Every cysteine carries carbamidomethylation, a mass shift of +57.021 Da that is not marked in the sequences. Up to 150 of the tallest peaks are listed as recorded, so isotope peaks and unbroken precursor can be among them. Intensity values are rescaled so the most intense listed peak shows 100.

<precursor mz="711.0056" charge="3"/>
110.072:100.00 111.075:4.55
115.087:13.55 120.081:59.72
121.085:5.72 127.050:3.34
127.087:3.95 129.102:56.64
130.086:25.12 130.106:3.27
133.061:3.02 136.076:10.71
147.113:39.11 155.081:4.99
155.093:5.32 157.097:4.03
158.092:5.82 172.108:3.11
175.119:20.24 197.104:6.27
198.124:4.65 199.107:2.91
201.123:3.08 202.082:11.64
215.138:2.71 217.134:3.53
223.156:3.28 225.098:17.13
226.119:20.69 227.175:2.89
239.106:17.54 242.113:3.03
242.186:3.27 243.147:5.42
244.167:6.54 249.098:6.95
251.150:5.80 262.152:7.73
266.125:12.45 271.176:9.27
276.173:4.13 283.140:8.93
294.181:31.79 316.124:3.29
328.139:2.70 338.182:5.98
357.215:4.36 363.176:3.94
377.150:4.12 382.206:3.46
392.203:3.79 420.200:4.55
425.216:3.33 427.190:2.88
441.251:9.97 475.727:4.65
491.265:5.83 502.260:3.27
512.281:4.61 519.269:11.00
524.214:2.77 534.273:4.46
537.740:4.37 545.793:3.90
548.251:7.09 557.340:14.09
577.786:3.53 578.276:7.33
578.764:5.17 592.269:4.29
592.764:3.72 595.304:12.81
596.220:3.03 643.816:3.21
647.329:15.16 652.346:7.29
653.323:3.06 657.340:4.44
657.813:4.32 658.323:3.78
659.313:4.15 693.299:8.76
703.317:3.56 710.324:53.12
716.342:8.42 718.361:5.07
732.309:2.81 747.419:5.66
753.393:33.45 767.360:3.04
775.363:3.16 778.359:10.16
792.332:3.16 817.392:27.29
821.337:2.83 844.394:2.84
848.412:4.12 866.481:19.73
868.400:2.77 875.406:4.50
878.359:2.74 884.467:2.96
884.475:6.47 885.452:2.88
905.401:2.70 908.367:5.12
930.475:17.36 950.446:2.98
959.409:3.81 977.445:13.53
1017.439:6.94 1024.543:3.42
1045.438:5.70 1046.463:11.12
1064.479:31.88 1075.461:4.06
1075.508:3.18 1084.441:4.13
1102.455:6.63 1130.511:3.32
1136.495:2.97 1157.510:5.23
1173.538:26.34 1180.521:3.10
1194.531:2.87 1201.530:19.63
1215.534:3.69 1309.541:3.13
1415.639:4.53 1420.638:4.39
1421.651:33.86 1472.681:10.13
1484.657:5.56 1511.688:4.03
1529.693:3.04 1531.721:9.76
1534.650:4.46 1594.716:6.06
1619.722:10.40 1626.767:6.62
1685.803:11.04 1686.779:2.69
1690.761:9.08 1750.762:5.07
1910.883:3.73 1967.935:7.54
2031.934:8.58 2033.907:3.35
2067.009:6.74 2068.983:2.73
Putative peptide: VGPQHQAGSDSHLTGM[+15.9949]AFFK (confident, 99%)
Modifications: oxidation on M16 | Error: -0.1 ppm | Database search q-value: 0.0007
Interpreted peaks: 110.07 (H immonium), 111.08 (H immonium M+1), 120.08 (F immonium), 121.09 (F immonium M+1), 127.09 (int(GP-CO)), 129.10 (a2), 130.09 (y1-NH3), 130.11 (a2 M+1), 147.11 (y1), 155.08 (int(GP)), 157.10 (b2), 197.10 (int(SH-CO)), 198.12 (int(PQ-CO)), 215.14 (int(LT)), 223.16 (int(HL-CO)), 225.10 (int(SH)), 226.12 (int(PQ)), 251.15 (int(HL)), 266.13 (int(QH)), 276.17 (y2-H2O), 283.14 (int(GPQ)), 294.18 (y2), 338.18 (int(SHL)), 363.18 (int(PQH)), 377.15 (int(TGM[+15.9949]A)), 382.21 (b4), 420.20 (int(GPQH)), 441.25 (y3), 491.27 (a5), 512.28 (y4), 519.27 (b5), 534.27 (y9^2), 545.79 (y10-CH4SO^2), 577.79 (y10^2), 592.27 (b12-H2O^2), 592.76 (b12-H2O^2 M+1), 647.33 (b6), 652.35 (y6-CH4SO), 657.81 (b13^2), 658.32 (b13^2 M+1), 659.31 (y5), 716.34 (y6), 718.36 (b7), 753.39 (y7-CH4SO), 817.39 (y7), 844.39 (b9-H2O), 866.48 (y8-CH4SO), 875.41 (y16^2), 930.48 (y8), 977.45 (b10), 1046.46 (b11-H2O), 1064.48 (b11), 1173.54 (a12), 1201.53 (b12), 1472.68 (b15), 1594.72 (y15-H2O), 1619.72 (b16), 1626.77 (b17-CH4SO), 1685.80 (y16-CH4SO), 1686.78 (y16-CH4SO M+1), 1690.76 (b17), 1967.94 (y19-CH4SO), 2031.93 (y19)

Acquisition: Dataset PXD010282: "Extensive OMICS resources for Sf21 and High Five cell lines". Species listed for the study: Spodoptera frugiperda and Trichoplusia ni. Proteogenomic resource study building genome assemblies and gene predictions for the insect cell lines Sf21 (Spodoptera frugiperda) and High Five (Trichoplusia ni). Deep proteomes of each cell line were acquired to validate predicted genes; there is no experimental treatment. Sample conditions: strain: Sf21; material: cells; extract: tryptic peptides, high pH reversed-phase prefractionated; method: MaxQuant Andromeda peak list, HCD FTMS. The protease here was trypsin. Peaks come from MaxQuant's processed lists, in which most multiply charged fragments are given as 1+.